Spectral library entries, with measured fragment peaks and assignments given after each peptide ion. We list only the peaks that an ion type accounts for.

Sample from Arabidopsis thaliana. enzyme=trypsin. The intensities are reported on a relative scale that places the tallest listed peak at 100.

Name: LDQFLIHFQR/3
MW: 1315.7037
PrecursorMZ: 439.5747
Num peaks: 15
175.118 44 y1
201.122 20 a2
229.119 15 b2
244.092 64 int DQ
294.156 36 y4^2
350.699 19 y5^2
391.162 34 int DQF
407.235 16 y6^2
450.243 51 y3
536.295 42 y8-17^2
587.305 100 y4
602.311 28 y9^2
700.388 62 y5
813.471 50 y6
960.525 28 y7
Assignment confidence: 99%